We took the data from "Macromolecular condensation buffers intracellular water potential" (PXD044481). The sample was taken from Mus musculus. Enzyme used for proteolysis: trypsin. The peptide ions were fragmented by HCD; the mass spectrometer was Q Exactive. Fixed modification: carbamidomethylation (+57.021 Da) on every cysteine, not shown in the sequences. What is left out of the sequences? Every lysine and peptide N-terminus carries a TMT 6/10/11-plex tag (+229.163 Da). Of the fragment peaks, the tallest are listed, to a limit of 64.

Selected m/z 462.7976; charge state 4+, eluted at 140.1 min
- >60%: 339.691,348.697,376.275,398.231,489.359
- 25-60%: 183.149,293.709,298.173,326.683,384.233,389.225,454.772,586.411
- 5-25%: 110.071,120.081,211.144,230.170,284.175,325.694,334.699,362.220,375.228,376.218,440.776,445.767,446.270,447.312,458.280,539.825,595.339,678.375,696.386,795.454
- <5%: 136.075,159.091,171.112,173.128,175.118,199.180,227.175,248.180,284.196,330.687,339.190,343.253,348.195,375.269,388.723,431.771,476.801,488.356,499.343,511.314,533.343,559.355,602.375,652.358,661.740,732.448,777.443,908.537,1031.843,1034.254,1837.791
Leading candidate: IDHTVLLGALPLK
Chance of being right: 0.99
PTMs: only the fixed ones
Molecular formula: C81[13C]8H152N18[15N]2O21
Share of listed intensity explained: 76%
Bonds covered: 11 of 12
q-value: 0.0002
Protein: Phosphatidylglycerophosphatase and protein-tyrosine phosphatase 1 (Ptpmt1, Q66GT5)
Location: 41-53
Protein's organism: Mus musculus
Order taken from the database: A9-L10
Interpreted peaks:
110.071	Imm-H
171.112	internal-LG
183.149	internal-LP-28
199.180	internal-LL-28
211.144	internal-LP
227.175	internal-LL
230.170	tag ion
284.196	internal-LLG
293.709	y3(2+)
298.173	b3(2+)
339.691	b4-18(2+)
343.253	b1
348.697	b4(2+)
376.275	y1
389.225	b5-18(2+)
398.231	b5(2+)
445.767	b6-18(2+)
454.772	b6(2+)
458.280	b2
489.359	y2
511.314	b7(2+)
539.825	b8(2+)
586.411	y3
595.339	b3
678.375	b4-18
696.386	b4
777.443	b5-18
795.454	b5
908.537	b6